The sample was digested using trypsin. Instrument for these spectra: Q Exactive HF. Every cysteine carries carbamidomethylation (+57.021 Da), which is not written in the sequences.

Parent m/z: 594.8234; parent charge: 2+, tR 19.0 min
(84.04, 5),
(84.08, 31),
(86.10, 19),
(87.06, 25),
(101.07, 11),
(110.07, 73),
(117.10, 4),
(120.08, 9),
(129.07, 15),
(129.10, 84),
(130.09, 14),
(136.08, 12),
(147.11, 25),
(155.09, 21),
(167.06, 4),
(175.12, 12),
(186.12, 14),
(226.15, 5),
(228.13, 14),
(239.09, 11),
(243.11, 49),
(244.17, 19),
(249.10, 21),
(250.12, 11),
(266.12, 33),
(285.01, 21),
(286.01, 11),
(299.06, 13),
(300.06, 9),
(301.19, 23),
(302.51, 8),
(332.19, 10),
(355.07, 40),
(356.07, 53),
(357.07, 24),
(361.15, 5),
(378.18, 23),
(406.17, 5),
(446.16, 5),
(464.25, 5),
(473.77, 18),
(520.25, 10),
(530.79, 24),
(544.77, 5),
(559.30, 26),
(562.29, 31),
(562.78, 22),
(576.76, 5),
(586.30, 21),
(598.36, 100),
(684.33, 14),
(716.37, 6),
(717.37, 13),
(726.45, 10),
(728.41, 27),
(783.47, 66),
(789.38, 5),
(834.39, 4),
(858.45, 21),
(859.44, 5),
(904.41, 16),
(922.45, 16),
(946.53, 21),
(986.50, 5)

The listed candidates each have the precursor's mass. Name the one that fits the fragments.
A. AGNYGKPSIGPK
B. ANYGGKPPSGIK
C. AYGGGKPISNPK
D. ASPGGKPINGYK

Answer: A

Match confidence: 99%
Peak identities: 598.36 -> y6, 129.10 -> y1-18, 783.47 -> y8, 243.11 -> b3, 84.08 -> immonium K-17, 559.30 -> y11(2+), 147.11 -> y1, 87.06 -> immonium N, 530.79 -> y10(2+), 378.18 -> a4, 301.19 -> y3, 946.53 -> y9, 244.17 -> y2, 86.10 -> immonium L/I, 473.77 -> y9(2+), 129.07 -> b2, 130.09 -> y1-17, 136.08 -> immonium Y, 101.07 -> a2, 726.45 -> y7, 406.17 -> b4, 446.16 -> b5-17, 226.15 -> y2-18